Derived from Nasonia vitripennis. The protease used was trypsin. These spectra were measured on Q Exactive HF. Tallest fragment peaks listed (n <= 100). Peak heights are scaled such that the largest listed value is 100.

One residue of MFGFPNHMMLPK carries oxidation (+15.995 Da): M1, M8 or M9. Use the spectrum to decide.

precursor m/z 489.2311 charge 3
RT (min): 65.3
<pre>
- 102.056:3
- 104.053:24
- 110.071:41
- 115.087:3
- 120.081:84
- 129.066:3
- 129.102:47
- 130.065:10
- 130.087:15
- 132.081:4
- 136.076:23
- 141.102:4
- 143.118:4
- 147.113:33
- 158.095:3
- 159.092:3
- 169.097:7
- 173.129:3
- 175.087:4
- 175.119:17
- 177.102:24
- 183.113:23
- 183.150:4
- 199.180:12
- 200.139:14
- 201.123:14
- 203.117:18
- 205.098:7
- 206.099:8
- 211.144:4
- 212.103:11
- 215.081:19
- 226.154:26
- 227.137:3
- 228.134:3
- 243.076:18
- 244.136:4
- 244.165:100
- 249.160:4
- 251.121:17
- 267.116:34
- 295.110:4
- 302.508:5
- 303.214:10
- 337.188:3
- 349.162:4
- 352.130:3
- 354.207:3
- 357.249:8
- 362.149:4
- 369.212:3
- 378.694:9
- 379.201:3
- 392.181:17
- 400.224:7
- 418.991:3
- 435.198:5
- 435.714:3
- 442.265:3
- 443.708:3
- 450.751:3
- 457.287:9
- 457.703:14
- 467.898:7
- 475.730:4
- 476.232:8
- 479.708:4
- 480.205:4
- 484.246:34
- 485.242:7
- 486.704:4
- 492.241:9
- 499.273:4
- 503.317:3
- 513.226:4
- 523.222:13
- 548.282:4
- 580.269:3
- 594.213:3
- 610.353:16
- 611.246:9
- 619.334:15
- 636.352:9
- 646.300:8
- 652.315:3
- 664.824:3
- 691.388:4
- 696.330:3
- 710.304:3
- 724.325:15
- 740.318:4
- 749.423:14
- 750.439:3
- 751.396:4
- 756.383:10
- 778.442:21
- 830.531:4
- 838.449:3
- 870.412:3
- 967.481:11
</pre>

M1 carries the modification: M[+15.9949]FGFPNHMMLPK. Agreement with y8++ at 484.246, y5 at 619.334 and y8 at 967.481 is found for M1 but not for M8. The assignment to M1 agrees with y8++ at 484.246, y5 at 619.334 and y8 at 967.481, while the assignment to M9 does not.

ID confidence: 0.99
What each peak is:
imm M	104.05
imm H	110.07
imm F	120.08
y1-H2O	129.10
y1-NH3	130.09
y1	147.11
y2-H2O	226.15
y2-NH3	227.14
y2	244.17
a2	267.12
b2	295.11
internal PNH	349.16
b3	352.13
y3	357.25
y6++	378.69
y7++	435.71
precursor-CH4SO+++	467.90
y8-NH3++	475.73
y8++	484.25
internal PNHMM	611.25
y5	619.33
b6-CH4SO	646.30
b6	710.30
internal PNHMML	724.33
y6	756.38
y8	967.48